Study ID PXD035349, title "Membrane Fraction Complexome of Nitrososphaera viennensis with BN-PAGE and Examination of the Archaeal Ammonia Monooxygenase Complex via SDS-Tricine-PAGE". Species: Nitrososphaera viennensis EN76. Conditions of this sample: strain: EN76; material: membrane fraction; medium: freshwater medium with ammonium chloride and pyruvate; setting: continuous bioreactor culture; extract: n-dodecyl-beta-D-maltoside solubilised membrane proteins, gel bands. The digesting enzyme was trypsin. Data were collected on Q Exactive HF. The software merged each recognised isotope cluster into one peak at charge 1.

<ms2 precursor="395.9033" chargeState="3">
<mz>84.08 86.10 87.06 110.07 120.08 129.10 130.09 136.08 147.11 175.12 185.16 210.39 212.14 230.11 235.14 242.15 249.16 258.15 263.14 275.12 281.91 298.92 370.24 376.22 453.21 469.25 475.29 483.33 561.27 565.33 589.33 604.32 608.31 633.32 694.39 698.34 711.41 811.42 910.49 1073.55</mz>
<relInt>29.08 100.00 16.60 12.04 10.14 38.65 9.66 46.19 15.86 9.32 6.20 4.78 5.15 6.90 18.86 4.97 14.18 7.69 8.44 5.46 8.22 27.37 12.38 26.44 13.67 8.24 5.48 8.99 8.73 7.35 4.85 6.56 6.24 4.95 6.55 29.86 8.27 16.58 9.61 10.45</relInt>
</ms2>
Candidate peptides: {"KLQINNVTQK": 0.99}
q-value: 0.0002
Protein's organism: Nitrososphaera viennensis
Observed mass: 1184.688 Da
Residues whose order the peaks leave open: K1-Q3, T8-Q9
Fragment matches: 84.08 [K-NH3 immonium], 86.10 [L/I immonium], 87.06 [N immonium], 129.10 [y1-H2O], 130.09 [y1-NH3], 147.11 [y1], 258.15 [y2-NH3], 370.24 [b3], 376.22 [y3], 475.29 [y4], 483.33 [b4], 589.33 [y5], 694.39 [b6-NH3], 711.41 [b6]